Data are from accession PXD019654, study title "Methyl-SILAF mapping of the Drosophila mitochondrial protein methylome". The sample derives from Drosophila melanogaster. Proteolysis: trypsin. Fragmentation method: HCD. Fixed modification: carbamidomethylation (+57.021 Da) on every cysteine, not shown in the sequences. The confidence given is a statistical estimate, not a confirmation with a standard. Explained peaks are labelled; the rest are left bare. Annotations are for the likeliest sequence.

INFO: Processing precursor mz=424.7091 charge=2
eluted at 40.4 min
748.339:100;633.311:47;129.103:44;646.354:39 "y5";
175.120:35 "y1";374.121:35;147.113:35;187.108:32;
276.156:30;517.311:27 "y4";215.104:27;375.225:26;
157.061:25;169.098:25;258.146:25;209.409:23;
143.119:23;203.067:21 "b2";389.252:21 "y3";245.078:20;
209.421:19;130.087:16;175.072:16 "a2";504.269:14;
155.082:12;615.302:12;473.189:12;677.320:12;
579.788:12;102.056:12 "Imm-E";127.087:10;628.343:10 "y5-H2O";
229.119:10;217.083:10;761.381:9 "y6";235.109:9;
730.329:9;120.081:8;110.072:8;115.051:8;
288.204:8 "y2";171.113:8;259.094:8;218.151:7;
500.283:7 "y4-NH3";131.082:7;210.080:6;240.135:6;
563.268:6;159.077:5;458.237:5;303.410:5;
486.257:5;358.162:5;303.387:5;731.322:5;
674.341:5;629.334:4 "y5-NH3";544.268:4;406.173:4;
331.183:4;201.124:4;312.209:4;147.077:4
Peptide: SDEQTLR [very high]
Mods: none | Calculated monoisotopic mass: 847.4036 Da | Precursor error: +0.1 ppm | Share of listed intensity explained: 20% | Bond coverage: 6 of 6 | From protein: Cellular repressor of E1A-stimulated genes CREG (CREG, O76804) | Position in protein: 118-124 | Organism: Drosophila melanogaster | Order not fixed by the main ion series: none